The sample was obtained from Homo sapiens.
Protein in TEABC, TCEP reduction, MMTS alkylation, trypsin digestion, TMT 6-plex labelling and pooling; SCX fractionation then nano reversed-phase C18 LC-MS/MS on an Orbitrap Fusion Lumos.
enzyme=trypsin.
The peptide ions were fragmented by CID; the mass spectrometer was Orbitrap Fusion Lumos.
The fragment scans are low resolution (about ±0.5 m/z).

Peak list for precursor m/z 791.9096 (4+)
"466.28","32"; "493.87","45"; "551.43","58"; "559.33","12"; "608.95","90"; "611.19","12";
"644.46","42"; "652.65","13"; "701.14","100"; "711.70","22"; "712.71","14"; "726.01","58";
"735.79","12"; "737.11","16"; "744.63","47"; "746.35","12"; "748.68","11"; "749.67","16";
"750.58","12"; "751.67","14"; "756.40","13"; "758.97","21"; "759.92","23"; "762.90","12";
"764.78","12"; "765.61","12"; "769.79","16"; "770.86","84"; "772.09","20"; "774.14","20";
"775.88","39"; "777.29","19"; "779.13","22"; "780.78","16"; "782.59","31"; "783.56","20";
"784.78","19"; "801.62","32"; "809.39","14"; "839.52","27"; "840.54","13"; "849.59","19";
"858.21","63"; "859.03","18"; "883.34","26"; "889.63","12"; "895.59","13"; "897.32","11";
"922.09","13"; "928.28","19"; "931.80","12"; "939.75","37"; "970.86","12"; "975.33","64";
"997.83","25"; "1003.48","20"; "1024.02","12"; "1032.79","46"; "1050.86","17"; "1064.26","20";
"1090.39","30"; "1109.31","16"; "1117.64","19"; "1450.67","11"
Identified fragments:
466.28: y6^2
559.33: y8^2
652.65: y9^2
701.14: y10^2
744.63: y11^2
801.62: y12^2
858.21: y13^2
939.75: y14^2
975.33: y15^2
1032.79: y16^2
1090.39: y17^2
889.63: y21^3
493.87: b6^2
551.43: b7^2
608.95: b8^2
644.46: b9^2
1450.67: b10
726.01: b10^2
782.59: b11^2
839.52: b12^2
997.83: b22^3
931.80: b14^2 or y6
1117.64: y8 or b17^2
Likeliest peptide: (tmt)-RLEENDDDAYLNSPWADNTALK(tmt)R (0.99)
Modified residues: a TMT 6/10/11-plex tag on the N-terminus and a TMT 6/10/11-plex tag on K22 | Chemical formula: C131[13C]8H216N36[15N]2O46 | Calculated monoisotopic mass: 3163.5940 Da | Mass error: +4.8 ppm | Matched intensity: 55% | Bond coverage: 13 of 22 | Protein match: Cilia- and flagella-associated protein 298 (CFAP298, P57076) | Taxon: Homo sapiens | Precursor neutral mass: 3163.609 Da